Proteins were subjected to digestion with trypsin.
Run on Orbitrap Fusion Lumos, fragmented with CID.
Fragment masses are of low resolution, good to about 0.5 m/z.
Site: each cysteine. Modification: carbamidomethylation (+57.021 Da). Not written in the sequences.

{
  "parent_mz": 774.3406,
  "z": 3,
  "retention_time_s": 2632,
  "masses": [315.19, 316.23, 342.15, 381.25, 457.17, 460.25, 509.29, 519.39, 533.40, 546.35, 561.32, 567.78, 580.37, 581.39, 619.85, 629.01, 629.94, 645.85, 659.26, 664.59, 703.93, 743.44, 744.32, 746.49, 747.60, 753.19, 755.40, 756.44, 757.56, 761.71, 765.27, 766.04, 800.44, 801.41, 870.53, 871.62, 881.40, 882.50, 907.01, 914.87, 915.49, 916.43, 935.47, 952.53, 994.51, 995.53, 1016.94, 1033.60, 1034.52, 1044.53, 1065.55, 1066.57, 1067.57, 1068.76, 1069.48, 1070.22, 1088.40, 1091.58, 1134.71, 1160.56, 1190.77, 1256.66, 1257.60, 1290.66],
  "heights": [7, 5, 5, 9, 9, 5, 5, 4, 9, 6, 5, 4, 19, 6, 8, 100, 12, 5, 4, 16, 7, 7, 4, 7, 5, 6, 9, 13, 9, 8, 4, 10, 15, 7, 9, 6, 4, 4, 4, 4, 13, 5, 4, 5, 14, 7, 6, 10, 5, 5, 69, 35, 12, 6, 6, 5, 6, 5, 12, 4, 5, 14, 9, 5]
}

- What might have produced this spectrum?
  AISM[Oxidation]GFHYAAPDEDGYAQYAK
Match confidence: 0.90
Other possibilities: none in contention

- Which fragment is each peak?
  - y3, 381.25
- y4, 509.29
- b10²⁺, 533.40
- y5, 580.37
- y5+i, 581.39
- y11²⁺, 629.01
- y12²⁺, 664.59
- b13²⁺, 703.93
- y6, 743.44
- y6+i, 744.32
- y7, 800.44
- y7+i, 801.41
- b17²⁺, 907.01
- y8, 915.49
- y8+i, 916.43
- b9, 994.51
- b9+i, 995.53
- y9, 1044.53
- b10, 1065.55
- b10+i, 1066.57
- y11, 1256.66
- y11+i, 1257.60

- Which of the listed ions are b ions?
  b9, b10, b13 and b17.

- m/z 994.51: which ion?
  The identity of the m/z 994.51 peak is b9: the first 9 residues (AISMGFHYA), charge 1+.

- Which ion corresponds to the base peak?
  The peak at m/z 629.01 is y11²⁺: the last 11 residues (PDEDGYAQYAK), charge 2+.